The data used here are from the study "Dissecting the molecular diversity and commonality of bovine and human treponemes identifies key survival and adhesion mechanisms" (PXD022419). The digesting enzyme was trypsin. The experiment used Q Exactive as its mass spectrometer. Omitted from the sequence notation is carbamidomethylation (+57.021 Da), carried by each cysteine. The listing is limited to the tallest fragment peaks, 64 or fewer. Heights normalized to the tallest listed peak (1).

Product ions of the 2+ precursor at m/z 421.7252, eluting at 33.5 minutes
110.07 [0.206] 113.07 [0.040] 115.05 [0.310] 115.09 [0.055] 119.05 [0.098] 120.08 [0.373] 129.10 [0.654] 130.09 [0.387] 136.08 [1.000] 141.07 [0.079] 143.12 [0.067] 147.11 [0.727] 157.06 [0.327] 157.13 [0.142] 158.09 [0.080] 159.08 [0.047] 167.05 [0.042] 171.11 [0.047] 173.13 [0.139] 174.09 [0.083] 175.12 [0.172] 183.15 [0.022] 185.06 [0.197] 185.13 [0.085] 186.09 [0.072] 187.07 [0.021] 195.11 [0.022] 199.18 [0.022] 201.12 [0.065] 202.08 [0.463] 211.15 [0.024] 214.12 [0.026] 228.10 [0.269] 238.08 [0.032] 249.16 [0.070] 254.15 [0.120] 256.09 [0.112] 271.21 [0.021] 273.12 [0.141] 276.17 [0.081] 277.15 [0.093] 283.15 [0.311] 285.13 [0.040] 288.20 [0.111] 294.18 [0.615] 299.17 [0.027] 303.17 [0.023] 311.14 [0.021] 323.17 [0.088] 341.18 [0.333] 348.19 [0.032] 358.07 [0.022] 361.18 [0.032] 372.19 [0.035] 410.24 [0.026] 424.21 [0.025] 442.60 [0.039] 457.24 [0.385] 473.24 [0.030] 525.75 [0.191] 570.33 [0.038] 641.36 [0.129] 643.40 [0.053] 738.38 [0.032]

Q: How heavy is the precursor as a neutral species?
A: The value is 841.436 Da, the product of (m/z − 1.00728) and 2.

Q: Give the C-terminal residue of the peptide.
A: The residue is lysine (K).

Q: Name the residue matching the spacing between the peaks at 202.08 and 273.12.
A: It works out to 71.04, which fits alanine (A) (residue mass 71.04).

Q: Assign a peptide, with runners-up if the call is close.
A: SNAIYFK (98%)

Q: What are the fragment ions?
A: immonium Y at 136.08, y1+ at 147.11, y1-H2O+ at 129.10, y2+ at 294.18, b2+ at 202.08, y1-NH3+ at 130.09, y3+ at 457.24, immonium F at 120.08, YF-CO internal at 283.15, b2-NH3+ at 185.06, AI-CO internal at 157.13, b3+ at 273.12, y5+ at 641.36, b3-NH3+ at 256.09, y2-NH3+ at 277.15, AI internal at 185.13, a2+ at 174.09, y2-H2O+ at 276.17, NA-CO internal at 158.09, NA internal at 186.09, y4+ at 570.33, AIY internal at 348.19, y6-NH3+ at 738.38, NAI internal at 299.17, YF internal at 311.14

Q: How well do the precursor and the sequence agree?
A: Expected m/z 421.7240; deviation +2.9 ppm.

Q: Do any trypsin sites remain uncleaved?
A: No, none.

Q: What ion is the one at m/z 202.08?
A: The peak at m/z 202.08 belongs to b2+, i.e. the first 2 residues (SN), charge 1+.